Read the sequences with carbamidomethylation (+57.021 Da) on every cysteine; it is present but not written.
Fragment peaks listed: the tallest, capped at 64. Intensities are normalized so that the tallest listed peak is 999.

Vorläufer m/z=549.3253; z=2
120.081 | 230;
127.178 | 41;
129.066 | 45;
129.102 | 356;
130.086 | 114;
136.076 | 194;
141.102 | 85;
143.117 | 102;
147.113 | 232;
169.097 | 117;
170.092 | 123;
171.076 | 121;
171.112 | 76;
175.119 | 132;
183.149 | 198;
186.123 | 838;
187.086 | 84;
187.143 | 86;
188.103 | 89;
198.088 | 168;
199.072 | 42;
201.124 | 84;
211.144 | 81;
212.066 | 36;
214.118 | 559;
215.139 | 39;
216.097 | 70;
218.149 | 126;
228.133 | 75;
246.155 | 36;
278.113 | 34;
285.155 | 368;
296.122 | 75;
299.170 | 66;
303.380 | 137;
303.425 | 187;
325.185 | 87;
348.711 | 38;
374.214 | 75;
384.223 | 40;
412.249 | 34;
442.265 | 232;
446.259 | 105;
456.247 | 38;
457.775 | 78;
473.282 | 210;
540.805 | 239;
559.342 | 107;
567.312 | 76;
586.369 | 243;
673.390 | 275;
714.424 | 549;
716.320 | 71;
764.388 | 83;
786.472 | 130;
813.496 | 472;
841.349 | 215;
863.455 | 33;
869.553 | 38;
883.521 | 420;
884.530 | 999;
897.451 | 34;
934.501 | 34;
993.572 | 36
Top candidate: NVAVQIVQAR (confidence 0.99)
Formula: C47H84N16O14
Calculated monoisotopic mass: 1096.6353 Da
Mass error: +0.7 ppm
Matched intensity: 49%
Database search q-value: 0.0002
Neutral mass: 1096.636 Da
Peak labels: y1 at 175.119, y2 at 246.155, y3 at 374.214, y4 at 473.282, y5 at 586.369, y6 at 714.424, y7 at 813.496, y8 at 884.530, b2 at 214.118, b3 at 285.155, b4 at 384.223, a2 at 186.123, parent-17(2+) at 540.805, VA-28 internal at 143.117, VA internal at 171.112, VQ internal at 228.133, AVQ internal at 299.170

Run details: Digestion was done with trypsin. Tandem mass spectra were obtained by HCD.